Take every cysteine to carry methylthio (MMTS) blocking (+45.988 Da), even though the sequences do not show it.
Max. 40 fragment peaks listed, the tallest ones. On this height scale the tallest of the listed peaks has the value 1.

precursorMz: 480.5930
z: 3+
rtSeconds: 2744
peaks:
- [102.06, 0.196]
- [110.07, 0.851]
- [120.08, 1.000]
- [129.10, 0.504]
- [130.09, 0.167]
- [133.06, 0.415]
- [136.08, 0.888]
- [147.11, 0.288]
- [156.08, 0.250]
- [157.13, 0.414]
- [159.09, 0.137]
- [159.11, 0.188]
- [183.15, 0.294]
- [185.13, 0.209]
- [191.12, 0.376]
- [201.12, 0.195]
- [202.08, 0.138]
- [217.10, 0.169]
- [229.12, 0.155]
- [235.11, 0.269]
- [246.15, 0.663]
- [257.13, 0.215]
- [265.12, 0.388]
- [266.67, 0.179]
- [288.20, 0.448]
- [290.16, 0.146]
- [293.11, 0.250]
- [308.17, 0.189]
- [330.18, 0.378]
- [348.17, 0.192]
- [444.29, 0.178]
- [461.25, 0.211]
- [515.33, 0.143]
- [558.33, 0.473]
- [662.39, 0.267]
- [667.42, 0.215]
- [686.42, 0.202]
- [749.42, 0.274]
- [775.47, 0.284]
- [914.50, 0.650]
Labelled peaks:
- y2, 288.20
- y8, 914.50
- a2, 191.12
- int. GIH, 308.17
- imm. E, 102.06
- imm. H, 110.07
- imm. F, 120.08
Candidate: AFGIHPLTAEDIR [possible]
Observed mass: 1438.757 Da

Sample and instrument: Sample species: Saccharomyces cerevisiae. Sample conditions: material: mitochondria; method: Orbitrap Exploris 480, DDA positive mode. Protease for the digest: trypsin.